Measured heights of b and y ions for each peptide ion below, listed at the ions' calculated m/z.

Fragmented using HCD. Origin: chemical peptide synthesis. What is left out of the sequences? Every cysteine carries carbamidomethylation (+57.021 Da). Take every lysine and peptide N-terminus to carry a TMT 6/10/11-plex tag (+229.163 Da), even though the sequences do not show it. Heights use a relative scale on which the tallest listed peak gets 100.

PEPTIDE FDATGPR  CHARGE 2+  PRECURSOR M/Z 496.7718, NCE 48
175.119,27.0 "y_1"
272.172,11.0 "y_2"
329.193,12.0 "y_3"
377.239,18.0 "b_1"
430.241,5.0 "y_4"
492.266,100.0 "b_2"
501.278,56.0 "y_5"
563.303,30.0 "b_3"
616.305,8.0 "y_6"
664.350,13.0 "b_4"
721.372,10.0 "b_5"

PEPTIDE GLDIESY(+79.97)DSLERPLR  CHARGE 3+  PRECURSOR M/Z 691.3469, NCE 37
175.119,56.0 "y_1"
271.182,40.0 "y_4 2+"
287.192,10.0 "b_1"
288.203,4.0 "y_2"
335.703,10.0 "y_5 2+"
385.256,44.0 "y_3"
392.245,11.0 "y_6 2+"
400.276,10.0 "b_2"
435.761,100.0 "y_7 2+"
493.275,8.0 "y_8 2+"
515.303,90.0 "b_3"
541.357,5.0 "y_4"
614.790,3.0 "y_9 2+"
628.387,33.0 "b_4"
658.306,18.0 "y_10 2+"
670.399,3.0 "y_5"
722.827,3.0 "y_11 2+"
757.429,29.0 "b_5"
779.369,19.0 "y_12 2+"
836.883,5.0 "y_13 2+"
844.461,12.0 "b_6"
870.516,7.0 "y_7"
892.919,2.0 "b_13 2+"
893.425,2.0 "y_14 2+"
949.461,7.0 "b_14 2+"
1087.491,1.0 "b_7"
1202.518,13.0 "b_8"
1228.572,1.0 "y_9"
1289.550,3.0 "b_9"
1315.604,3.0 "y_10"
1444.647,2.0 "y_11"
1531.677,2.0 "b_11"

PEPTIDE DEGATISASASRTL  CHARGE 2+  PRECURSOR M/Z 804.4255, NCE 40
132.102,3.0 "y_1"
233.150,21.0 "y_2"
345.197,100.0 "b_1"
389.251,8.0 "y_3"
474.240,53.0 "b_2"
476.283,9.0 "y_4"
531.261,38.0 "b_3"
547.320,9.0 "y_5"
602.298,63.0 "b_4"
634.352,10.0 "y_6"
688.354,24.0 "b_12 2+"
703.346,98.0 "b_5"
705.389,15.0 "y_7"
738.878,14.0 "b_13 2+"
792.421,34.0 "y_8"
816.430,42.0 "b_6"
903.462,33.0 "b_7"
905.505,14.0 "y_9"
974.499,15.0 "b_8"
1006.553,15.0 "y_10"
1061.531,16.0 "b_9"
1077.590,8.0 "y_11"
1132.568,8.0 "b_10"
1134.611,34.0 "y_12"
1219.600,10.0 "b_11"
1263.654,46.0 "y_13"

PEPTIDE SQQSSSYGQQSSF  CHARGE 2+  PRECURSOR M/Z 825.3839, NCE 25
166.086,17.0 "y_1"
253.118,14.0 "y_2"
340.150,16.0 "y_3"
445.261,8.0 "b_2"
468.209,21.0 "y_4"
573.319,26.0 "b_3"
653.289,7.0 "y_6"
660.351,26.0 "b_4"
747.383,31.0 "b_5"
834.415,62.0 "b_6"
903.384,5.0 "y_8"
997.479,100.0 "b_7"
1054.500,37.0 "b_8"
1182.559,76.0 "b_9"
1310.617,40.0 "b_10"
1397.649,9.0 "b_11"

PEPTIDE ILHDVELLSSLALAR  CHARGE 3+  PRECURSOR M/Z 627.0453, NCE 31
175.119,2.0 "y_1"
246.156,1.0 "y_2"
297.202,7.0 "b_3 2+"
343.254,1.0 "b_1"
354.716,53.0 "b_4 2+"
359.240,2.0 "y_3"
404.250,26.0 "b_5 2+"
430.277,7.0 "y_4"
456.338,5.0 "b_2"
468.771,100.0 "b_6 2+"
525.313,47.0 "b_7 2+"
543.361,6.0 "y_5"
581.855,6.0 "b_8 2+"
593.397,4.0 "b_3"
625.371,3.0 "b_9 2+"
630.393,13.0 "y_6"
708.424,6.0 "b_4"
717.425,47.0 "y_7"
807.493,2.0 "b_5"
830.509,28.0 "y_8"
936.535,6.0 "b_6"
943.594,15.0 "y_9"
1049.619,2.0 "b_7"
1072.636,14.0 "y_10"
1171.704,3.0 "y_11"
1286.731,1.0 "y_12"

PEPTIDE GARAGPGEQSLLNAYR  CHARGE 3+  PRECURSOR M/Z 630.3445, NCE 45
175.119,100.0 "y_1"
257.669,20.0 "b_3 2+"
287.192,10.0 "b_1"
293.187,2.0 "b_4 2+"
321.698,5.0 "b_5 2+"
338.182,14.0 "y_2"
358.229,17.0 "b_2"
370.224,2.0 "b_6 2+"
398.735,10.0 "b_7 2+"
409.219,16.0 "y_3"
463.256,39.0 "b_8 2+"
514.330,3.0 "b_3"
523.262,30.0 "y_4"
527.286,48.0 "b_9 2+"
570.802,98.0 "b_10 2+"
627.344,51.0 "b_11 2+"
636.346,35.0 "y_5"
642.388,2.0 "b_5"
683.886,14.0 "b_12 2+"
740.907,19.0 "b_13 2+"
749.430,19.0 "y_6"
766.402,1.0 "y_14 2+"
776.426,2.0 "b_14 2+"
796.463,3.0 "b_7"
836.462,35.0 "y_7"
857.957,4.0 "b_15 2+"
925.505,11.0 "b_8"
964.521,22.0 "y_8"
1053.564,5.0 "b_9"
1093.564,6.0 "y_9"
1140.596,10.0 "b_10"
1150.585,15.0 "y_10"
1247.638,12.0 "y_11"
1253.680,4.0 "b_11"
1304.659,12.0 "y_12"
1375.696,8.0 "y_13"
1531.798,1.0 "y_14"

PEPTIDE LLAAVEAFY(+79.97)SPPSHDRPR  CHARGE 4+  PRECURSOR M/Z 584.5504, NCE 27
175.119,2.0 "y_1"
272.172,2.0 "y_2"
428.273,4.0 "y_3"
456.338,5.0 "b_2"
480.214,56.0 "y_11 3+"
481.252,30.0 "y_8 2+"
503.893,57.0 "y_12 3+"
524.768,36.0 "y_9 2+"
527.375,20.0 "b_3"
546.907,3.0 "y_13 3+"
579.930,3.0 "y_14 3+"
598.413,100.0 "b_4"
646.283,51.0 "y_10 2+"
697.481,48.0 "b_5"
719.817,74.0 "y_11 2+"
755.335,71.0 "y_12 2+"
819.857,51.0 "y_13 2+"
826.524,29.0 "b_6"
869.391,5.0 "y_14 2+"
897.561,11.0 "b_7"

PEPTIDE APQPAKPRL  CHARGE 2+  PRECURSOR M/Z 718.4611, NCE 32
301.207,100.0 "b_1"
385.256,7.0 "y_3"
398.260,3.0 "b_2"
455.805,4.0 "y_6 2+"
526.319,18.0 "b_3"
568.361,67.0 "y_8 2+"
652.914,17.0 "b_8 2+"
694.409,2.0 "b_5"
742.514,2.0 "y_4"
813.551,1.0 "y_5"
910.604,21.0 "y_6"
1038.662,3.0 "y_7"
1051.666,4.0 "b_6"
1135.715,85.0 "y_8"